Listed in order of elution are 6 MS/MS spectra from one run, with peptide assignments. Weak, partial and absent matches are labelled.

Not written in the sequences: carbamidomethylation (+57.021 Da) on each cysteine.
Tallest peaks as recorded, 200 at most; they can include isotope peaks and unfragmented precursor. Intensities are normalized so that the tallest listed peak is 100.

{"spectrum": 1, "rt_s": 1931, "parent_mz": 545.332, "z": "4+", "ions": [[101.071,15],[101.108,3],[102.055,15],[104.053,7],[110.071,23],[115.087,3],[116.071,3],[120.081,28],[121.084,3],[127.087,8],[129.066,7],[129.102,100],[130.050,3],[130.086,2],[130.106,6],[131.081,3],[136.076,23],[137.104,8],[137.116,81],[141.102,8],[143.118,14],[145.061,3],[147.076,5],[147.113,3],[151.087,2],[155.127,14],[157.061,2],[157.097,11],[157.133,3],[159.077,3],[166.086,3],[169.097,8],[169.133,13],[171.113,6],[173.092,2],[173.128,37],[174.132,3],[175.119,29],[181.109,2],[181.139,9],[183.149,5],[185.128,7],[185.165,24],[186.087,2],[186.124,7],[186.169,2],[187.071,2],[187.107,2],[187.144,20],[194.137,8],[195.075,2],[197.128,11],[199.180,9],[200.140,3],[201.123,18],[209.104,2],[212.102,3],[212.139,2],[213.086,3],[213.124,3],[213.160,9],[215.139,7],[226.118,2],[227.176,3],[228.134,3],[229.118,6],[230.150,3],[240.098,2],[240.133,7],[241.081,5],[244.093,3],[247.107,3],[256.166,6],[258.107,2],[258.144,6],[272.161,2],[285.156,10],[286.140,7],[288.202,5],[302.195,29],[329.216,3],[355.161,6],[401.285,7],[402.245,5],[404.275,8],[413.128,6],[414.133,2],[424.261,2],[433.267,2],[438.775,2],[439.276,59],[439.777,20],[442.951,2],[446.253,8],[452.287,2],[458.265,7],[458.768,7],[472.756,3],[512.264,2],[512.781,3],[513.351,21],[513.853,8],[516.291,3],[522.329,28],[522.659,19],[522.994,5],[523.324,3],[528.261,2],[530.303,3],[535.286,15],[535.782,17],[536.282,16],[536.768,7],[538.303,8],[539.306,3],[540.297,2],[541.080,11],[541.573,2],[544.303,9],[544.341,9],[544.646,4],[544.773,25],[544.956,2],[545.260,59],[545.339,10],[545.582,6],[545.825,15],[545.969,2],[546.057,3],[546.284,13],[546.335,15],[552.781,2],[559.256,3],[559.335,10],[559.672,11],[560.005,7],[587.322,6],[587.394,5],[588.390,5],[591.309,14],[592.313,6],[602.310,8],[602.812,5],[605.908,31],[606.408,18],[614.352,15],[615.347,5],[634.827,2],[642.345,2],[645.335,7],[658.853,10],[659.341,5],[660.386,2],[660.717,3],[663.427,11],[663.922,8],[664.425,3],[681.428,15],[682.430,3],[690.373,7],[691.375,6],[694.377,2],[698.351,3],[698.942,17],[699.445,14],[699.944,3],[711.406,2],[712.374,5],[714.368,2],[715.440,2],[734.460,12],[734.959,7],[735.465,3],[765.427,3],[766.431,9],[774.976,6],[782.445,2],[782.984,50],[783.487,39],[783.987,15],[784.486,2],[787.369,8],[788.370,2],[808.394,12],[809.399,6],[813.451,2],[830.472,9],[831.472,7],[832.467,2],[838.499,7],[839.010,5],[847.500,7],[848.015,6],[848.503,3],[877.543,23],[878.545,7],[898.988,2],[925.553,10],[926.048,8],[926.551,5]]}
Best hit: KTVGVEPAADGKGVVVVIKRR, probability 90%
Identified fragments:
* 782.984 = y15++
* 783.487 = y15++ M+1
* 605.908 = y11++
* 175.119 = y1+
* 522.329 = y15+++
* 513.351 = y9++
* 522.659 = y15+++ M+1
* 606.408 = y11++ M+1
* 698.942 = y13++
* 783.987 = y15++ M+2
* 614.352 = b6+
* 102.055 = E immonium
* 699.445 = y13++ M+1
* 734.460 = y14++
* 663.427 = y12++
* 541.080 = precursor-NH3++++
* 925.553 = y18++
* 926.048 = y18++ M+1
* 513.853 = y9++ M+1
* 404.275 = y11+++
* 847.500 = y16++
* 286.140 = internal GVE
* 838.499 = y16-H2O++
* 734.959 = y14++ M+1
* 240.133 = internal PAA
* 258.144 = internal TVG
* 256.166 = internal VGV
* 355.161 = internal PAAD
* 926.551 = y18++ M+2
* 522.994 = y15+++ M+2
* 699.944 = y13++ M+2
* 213.124 = b2-NH3+
* 735.465 = y14++ M+2
* 523.324 = y15+++ M+3
* 244.093 = internal ADG
* 329.216 = b3+
* 230.150 = b2+
* 101.108 = a1+
* 212.139 = b2-H2O+
* 784.486 = y15++ M+3
* 711.406 = b7+
* 258.107 = internal AAD
* 694.377 = b7-NH3+
* 782.445 = b8+

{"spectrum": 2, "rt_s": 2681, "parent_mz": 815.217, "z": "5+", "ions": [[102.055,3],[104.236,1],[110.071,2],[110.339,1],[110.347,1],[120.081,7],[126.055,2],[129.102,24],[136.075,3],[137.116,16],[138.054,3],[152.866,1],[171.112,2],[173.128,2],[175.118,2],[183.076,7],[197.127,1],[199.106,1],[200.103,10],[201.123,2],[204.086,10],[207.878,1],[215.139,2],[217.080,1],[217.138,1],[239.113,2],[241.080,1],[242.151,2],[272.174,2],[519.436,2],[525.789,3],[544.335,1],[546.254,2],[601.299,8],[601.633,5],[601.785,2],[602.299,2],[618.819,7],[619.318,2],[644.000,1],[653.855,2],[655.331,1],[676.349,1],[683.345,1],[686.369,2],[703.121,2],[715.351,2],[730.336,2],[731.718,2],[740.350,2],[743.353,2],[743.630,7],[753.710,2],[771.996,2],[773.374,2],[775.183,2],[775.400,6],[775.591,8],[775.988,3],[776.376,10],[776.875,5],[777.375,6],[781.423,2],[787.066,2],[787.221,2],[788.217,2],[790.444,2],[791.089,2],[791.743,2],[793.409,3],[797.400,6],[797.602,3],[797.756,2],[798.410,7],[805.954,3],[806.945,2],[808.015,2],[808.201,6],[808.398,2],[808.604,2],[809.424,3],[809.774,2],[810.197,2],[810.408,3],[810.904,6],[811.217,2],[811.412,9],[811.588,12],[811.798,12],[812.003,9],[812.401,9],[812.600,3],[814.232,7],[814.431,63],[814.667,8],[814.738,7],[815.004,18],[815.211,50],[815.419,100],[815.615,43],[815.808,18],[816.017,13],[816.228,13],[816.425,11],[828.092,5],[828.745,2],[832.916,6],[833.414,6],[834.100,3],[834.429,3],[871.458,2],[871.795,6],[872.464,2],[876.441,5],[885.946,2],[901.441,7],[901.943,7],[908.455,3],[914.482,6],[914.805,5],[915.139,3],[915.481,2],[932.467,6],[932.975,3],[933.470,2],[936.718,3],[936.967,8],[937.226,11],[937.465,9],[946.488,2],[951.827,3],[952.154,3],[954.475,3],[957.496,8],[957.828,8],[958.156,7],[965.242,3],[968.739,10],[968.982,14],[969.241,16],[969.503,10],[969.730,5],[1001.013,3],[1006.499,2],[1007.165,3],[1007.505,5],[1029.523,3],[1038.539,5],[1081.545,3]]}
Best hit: AQKDEEKMEIQEIQLKEAKHIAEDADRKYEEVAR at M+1, probability 90%
Identified fragments:
* 969.503 = b25+++
* 200.103 = b2+
* 776.376 = y13++
* 811.412 = precursor-H2O^5
* 601.299 = y15+++
* 901.441 = y15++
* 183.076 = b2-NH3+
* 901.943 = y15++ M+1
* 618.819 = y10++
* 833.414 = y14++ M+1
* 777.375 = y13++ M+2
* 832.916 = y14++
* 914.482 = y23+++
* 871.795 = y22+++ M+1
* 876.441 = y7-H2O+
* 776.875 = y13++ M+1
* 601.633 = y15+++ M+1
* 1081.545 = y27+++
* 136.075 = Y immonium
* 102.055 = E immonium
* 525.789 = y8++
* 1001.013 = y17++
* 110.071 = H immonium
* 619.318 = y10++ M+1
* 871.458 = y22+++
* 601.785 = b10++
* 730.336 = b12++
* 791.089 = y20+++
* 175.118 = y1+
* 644.000 = y16+++

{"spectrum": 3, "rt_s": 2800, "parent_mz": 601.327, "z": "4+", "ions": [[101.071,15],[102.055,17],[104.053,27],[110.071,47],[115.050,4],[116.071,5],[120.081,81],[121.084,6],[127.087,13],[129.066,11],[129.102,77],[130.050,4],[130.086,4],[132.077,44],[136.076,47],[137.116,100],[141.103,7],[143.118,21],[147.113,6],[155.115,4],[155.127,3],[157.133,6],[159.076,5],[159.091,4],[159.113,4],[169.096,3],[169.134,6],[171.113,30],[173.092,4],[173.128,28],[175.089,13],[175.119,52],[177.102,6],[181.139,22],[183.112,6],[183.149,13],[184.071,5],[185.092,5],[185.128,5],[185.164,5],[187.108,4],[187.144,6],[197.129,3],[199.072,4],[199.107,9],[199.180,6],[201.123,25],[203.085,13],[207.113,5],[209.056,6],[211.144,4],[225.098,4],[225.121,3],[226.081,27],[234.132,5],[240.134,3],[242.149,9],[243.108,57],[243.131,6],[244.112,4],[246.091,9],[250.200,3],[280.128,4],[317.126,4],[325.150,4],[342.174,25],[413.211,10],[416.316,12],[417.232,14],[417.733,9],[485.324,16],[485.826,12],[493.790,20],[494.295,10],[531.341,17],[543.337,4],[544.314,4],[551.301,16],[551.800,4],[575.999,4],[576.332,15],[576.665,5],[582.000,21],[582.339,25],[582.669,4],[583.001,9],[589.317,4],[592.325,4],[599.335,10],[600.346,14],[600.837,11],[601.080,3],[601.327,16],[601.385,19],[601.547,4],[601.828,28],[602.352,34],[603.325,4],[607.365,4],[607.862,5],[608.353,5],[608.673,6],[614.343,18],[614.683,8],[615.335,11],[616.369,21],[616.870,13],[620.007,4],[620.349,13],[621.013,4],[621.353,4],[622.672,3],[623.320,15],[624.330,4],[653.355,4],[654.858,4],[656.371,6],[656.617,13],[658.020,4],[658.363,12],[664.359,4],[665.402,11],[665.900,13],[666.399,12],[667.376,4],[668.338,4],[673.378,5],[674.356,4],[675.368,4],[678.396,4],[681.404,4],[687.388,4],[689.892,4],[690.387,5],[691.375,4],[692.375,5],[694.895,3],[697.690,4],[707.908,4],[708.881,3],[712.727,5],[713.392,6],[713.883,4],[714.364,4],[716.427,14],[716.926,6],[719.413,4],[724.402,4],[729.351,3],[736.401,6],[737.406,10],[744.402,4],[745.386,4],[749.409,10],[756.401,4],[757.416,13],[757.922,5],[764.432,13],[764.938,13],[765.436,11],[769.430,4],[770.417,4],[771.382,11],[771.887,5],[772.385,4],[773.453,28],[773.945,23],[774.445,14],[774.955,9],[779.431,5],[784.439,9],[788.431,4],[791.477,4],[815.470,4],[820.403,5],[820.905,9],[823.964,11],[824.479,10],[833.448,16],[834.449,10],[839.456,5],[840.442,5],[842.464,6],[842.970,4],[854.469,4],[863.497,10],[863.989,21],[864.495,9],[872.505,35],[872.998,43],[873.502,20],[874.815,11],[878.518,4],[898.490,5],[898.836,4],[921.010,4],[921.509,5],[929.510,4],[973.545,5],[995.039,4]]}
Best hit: NQVAMNPTNTVFDAKRLIGRR at M+1, probability 85%
Identified fragments:
* 120.081 = F immonium
* 243.108 = b2+
* 175.119 = y1+
* 872.505 = y15++
* 773.453 = y13++
* 226.081 = b2-NH3+
* 104.053 = M immonium
* 582.339 = y15+++ M+1
* 342.174 = b3+
* 582.000 = y15+++
* 616.369 = y10++
* 863.989 = y15-NH3++
* 485.324 = y8++
* 101.071 = Q immonium
* 716.427 = y12++
* 616.870 = y10++ M+1
* 764.938 = y13-NH3++
* 764.432 = y13-H2O++
* 665.900 = y11++
* 666.399 = y11++ M+1
* 485.826 = y8++ M+1
* 823.964 = y14++
* 765.436 = y13-NH3++ M+1
* 863.497 = y15-H2O++
* 413.211 = b4+
* 864.495 = y15-NH3++ M+1
* 583.001 = y15+++ M+3
* 121.084 = F immonium M+1
* 716.926 = y12++ M+1
* 921.509 = y16-NH3++ M+1
* 607.862 = y10-NH3++
* 921.010 = y16-NH3++
* 995.039 = y17++
* 707.908 = y12-NH3++
* 582.669 = y15+++ M+2
* 929.510 = y16++
* 607.365 = y10-H2O++
* 325.150 = b3-NH3+
* 815.470 = y14-NH3++
* 225.098 = b2-H2O+
* 244.112 = b2+ M+1
* 317.126 = internal AMN
* 130.086 = y3+++
* 620.007 = y16+++

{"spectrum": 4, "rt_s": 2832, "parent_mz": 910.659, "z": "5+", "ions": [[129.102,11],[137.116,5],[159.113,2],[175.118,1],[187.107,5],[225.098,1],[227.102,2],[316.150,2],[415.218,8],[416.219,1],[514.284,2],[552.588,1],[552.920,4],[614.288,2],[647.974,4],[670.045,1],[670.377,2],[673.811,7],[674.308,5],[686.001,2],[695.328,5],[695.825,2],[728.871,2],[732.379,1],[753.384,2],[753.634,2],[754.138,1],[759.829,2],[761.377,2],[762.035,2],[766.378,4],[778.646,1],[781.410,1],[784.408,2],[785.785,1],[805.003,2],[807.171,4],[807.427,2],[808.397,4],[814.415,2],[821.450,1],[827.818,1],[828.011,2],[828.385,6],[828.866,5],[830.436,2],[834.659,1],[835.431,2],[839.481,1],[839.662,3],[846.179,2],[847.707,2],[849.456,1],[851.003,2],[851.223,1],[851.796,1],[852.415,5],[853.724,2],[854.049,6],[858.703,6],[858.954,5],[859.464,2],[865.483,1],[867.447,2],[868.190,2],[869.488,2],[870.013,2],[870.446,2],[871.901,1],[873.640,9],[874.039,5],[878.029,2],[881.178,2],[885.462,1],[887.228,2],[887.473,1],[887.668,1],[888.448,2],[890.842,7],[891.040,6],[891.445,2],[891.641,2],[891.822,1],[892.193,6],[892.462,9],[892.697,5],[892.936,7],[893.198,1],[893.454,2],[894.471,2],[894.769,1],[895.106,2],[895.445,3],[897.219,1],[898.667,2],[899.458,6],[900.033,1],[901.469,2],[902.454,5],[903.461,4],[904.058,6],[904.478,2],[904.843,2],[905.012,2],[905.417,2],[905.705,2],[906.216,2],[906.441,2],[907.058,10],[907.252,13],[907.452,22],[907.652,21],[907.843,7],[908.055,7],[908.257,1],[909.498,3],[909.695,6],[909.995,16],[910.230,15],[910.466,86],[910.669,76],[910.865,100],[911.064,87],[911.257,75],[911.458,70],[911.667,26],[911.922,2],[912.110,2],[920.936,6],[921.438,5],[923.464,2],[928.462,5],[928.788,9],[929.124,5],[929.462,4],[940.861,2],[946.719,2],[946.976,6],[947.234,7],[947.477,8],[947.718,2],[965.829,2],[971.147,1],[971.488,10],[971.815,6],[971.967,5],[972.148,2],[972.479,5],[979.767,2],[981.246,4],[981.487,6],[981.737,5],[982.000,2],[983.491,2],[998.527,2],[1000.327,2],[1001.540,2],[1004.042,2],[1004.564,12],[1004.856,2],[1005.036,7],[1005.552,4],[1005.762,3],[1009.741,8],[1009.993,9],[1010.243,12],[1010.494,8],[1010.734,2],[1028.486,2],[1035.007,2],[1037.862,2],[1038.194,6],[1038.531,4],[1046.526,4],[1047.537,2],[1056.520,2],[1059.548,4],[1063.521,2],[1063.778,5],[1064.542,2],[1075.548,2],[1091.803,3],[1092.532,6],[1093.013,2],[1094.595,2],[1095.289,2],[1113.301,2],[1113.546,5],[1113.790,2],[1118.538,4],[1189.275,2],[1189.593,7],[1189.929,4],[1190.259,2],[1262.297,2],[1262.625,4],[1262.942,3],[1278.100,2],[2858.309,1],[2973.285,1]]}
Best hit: VSLDVNHFAPDELTVKTKDGVVEITGKHEERQDEHGYISR at M+1, probability 70%; or VSLDVNHFAPDELTVKTKDGVVEITGKHEERQ[+0.9840]DEHGYISR, probability 15%; or VSLDVN[+0.9840]HFAPDELTVKTKDGVVEITGKHEERQDEHGYISR, probability 5%
Identified fragments (first sequence):
* 907.452 = precursor-NH3^5 M+2
* 907.652 = precursor-NH3^5 M+3
* 907.252 = precursor-NH3^5 M+1
* 907.058 = precursor-NH3^5
* 971.488 = y25+++ M+1
* 415.218 = b4+
* 1092.532 = y18++
* 1038.194 = y27+++ M+1
* 828.385 = y13++
* 920.936 = y15++
* 971.815 = y25+++ M+2
* 695.328 = y11++
* 921.438 = y15++ M+1
* 187.107 = b2+
* 928.462 = y24+++
* 647.974 = y16+++
* 1046.526 = b19-H2O++
* 1038.531 = y27+++ M+2
* 552.920 = y13+++ M+1
* 895.445 = y23+++ M+2
* 159.113 = a2+
* 695.825 = y11++ M+1
* 972.148 = y25+++ M+3
* 895.106 = y23+++ M+1
* 983.491 = b9+
* 1075.548 = y28+++
* 514.284 = b5+
* 1189.275 = y31+++
* 614.288 = y15+++
* 1037.862 = y27+++
* 1063.521 = b10-NH3+
* 732.379 = y6+
* 971.147 = y25+++
* 552.588 = y13+++
* 416.219 = b4+ M+1
* 894.769 = y23+++
* 175.118 = y1+

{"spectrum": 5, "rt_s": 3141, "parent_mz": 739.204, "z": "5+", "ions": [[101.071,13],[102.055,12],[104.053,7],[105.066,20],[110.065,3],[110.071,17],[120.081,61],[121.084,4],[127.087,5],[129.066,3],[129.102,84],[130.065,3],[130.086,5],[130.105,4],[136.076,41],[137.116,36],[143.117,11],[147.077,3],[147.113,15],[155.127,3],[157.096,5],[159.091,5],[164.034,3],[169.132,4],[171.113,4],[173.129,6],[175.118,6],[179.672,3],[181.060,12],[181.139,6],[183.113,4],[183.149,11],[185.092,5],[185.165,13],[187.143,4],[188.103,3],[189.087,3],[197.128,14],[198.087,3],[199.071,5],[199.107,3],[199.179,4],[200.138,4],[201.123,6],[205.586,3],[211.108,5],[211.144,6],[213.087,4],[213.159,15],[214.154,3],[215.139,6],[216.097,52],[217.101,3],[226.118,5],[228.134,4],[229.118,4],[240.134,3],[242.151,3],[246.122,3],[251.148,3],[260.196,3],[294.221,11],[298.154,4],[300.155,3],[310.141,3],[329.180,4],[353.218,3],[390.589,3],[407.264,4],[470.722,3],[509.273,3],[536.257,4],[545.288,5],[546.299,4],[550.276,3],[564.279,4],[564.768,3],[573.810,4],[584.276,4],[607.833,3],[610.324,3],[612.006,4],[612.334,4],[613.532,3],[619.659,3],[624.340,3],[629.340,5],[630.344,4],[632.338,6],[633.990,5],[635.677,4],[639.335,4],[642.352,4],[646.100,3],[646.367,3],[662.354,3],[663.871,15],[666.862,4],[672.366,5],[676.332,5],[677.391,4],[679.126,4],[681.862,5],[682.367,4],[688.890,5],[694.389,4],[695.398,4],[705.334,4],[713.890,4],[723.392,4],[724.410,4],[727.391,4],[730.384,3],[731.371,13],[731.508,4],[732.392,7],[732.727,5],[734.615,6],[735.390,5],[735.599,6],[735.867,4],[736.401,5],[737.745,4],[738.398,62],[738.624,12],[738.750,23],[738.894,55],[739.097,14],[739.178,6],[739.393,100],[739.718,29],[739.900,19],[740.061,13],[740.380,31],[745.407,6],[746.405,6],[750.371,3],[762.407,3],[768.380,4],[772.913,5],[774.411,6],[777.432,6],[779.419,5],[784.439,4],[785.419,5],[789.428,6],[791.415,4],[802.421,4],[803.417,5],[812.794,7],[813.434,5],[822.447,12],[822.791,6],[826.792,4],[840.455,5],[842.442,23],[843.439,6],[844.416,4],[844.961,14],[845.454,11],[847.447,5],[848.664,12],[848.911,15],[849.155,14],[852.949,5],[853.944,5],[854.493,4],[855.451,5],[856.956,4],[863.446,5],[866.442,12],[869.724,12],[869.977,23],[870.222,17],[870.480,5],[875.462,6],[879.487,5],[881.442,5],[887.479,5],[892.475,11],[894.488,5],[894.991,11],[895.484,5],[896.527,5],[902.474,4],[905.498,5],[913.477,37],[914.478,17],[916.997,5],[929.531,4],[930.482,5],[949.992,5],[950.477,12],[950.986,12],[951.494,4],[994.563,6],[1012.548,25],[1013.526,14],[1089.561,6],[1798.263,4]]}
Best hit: SQLEEKENKKFPVFKAVSFKSQVVAGTNYFIK at M+1, probability 90%
Identified fragments:
* 129.102 = y1-H2O+
* 120.081 = F immonium
* 216.097 = b2+
* 136.076 = Y immonium
* 913.477 = y8+
* 1012.548 = y9+
* 842.442 = y7+
* 914.478 = y8+ M+1
* 147.113 = y1+
* 844.961 = y15++
* 101.071 = Q immonium
* 102.055 = E immonium
* 894.991 = y16++ M+1
* 746.405 = b19+++
* 735.599 = precursor-NH3^5
* 777.432 = y21+++
* 843.439 = y7+ M+1
* 199.071 = b2-NH3+
* 785.419 = y6+
* 894.488 = y16++
* 916.997 = b15++
* 779.419 = b13++
* 130.086 = y1-NH3+
* 852.949 = b14++
* 130.105 = y1-H2O+ M+1
* 228.134 = internal VAG
* 329.180 = b3+
* 407.264 = y3+
* 121.084 = F immonium M+1
* 198.087 = b2-H2O+
* 260.196 = y2+
* 470.722 = b8-H2O++
* 217.101 = b2+ M+1
* 188.103 = a2+

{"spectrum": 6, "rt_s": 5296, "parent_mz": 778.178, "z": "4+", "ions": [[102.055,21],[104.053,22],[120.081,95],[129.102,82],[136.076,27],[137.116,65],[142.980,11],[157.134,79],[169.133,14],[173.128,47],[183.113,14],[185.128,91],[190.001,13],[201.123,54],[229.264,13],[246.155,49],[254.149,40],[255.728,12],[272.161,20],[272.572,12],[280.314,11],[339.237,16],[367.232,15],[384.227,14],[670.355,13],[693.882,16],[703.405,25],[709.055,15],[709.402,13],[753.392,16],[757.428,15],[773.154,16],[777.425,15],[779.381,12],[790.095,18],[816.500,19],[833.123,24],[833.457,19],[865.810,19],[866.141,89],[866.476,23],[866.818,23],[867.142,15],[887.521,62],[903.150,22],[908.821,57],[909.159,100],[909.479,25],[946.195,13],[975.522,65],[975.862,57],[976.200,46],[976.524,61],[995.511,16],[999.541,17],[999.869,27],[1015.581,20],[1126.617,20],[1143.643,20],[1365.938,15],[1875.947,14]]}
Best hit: IASLEVEN[+0.9840]QSLRGVVQELQQAISKLEAR, probability 35%; or IASLEVENQSLRGVVQELQQAISKLEAR at M+1, probability 25%; or IASLEVENQ[+0.9840]SLRGVVQELQQAISKLEAR, probability 20%; or IASLEVENQSLRGVVQ[+0.9840]ELQQAISKLEAR, probability 5%
Identified fragments (first sequence):
* 185.128 = b2+
* 866.141 = y23+++
* 157.134 = a2+
* 975.522 = b18-NH3++
* 887.521 = y8+
* 201.123 = internal SL
* 246.155 = y2+
* 173.128 = internal SL-CO
* 254.149 = b3-H2O+
* 999.869 = y27+++ M+1
* 703.405 = y6+
* 833.123 = y22+++
* 866.476 = y23+++ M+1
* 866.818 = y23+++ M+2
* 102.055 = E immonium
* 1143.643 = y10+
* 1126.617 = y10-NH3+
* 272.161 = b3+
* 1015.581 = y9+
* 816.500 = y7+
* 833.457 = y22+++ M+1
* 790.095 = y21+++
* 999.541 = y27+++
* 757.428 = y13++
* 367.232 = b4-H2O+
* 183.113 = internal SL-H2O

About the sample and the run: Organism of origin: Homo sapiens. Sample conditions: material: cell lysate; method: SILAC, Q Exactive; silac pair: MCF-10A vs MCF-7. Protease used: trypsin. Which fragmentation method? HCD.